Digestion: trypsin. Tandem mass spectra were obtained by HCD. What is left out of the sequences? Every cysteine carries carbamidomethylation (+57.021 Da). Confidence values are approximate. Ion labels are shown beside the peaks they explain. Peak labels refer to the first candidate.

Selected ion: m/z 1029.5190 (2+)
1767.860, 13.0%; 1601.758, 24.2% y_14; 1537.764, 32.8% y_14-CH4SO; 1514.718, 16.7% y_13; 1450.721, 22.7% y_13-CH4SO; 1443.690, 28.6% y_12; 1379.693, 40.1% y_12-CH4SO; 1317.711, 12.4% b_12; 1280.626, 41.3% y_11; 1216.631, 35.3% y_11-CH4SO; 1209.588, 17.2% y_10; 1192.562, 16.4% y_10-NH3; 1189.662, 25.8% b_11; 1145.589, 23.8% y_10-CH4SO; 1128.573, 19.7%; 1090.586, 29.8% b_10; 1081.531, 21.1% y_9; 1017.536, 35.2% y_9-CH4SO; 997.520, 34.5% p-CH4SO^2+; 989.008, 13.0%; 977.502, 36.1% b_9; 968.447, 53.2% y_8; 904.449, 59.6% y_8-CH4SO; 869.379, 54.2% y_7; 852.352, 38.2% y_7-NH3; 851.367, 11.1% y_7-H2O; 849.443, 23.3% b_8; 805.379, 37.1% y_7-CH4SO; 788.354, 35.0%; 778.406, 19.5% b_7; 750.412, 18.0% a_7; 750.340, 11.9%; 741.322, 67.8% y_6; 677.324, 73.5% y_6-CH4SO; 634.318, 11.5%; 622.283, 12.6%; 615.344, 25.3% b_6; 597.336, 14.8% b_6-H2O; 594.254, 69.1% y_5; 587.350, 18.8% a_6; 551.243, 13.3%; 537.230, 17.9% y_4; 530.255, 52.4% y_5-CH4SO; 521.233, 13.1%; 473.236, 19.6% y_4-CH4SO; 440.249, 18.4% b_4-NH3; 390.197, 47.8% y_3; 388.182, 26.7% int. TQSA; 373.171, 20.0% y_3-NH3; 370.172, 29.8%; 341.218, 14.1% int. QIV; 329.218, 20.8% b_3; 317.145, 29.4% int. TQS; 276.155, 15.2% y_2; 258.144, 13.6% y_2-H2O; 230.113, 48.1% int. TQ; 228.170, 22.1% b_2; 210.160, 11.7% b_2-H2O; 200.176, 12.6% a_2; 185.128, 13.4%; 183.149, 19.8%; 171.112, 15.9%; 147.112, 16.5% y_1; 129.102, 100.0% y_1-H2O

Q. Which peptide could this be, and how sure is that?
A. KVTQSAYAQIVQFGM(+15.99)NEK
Conf.: 99%
Also possible: none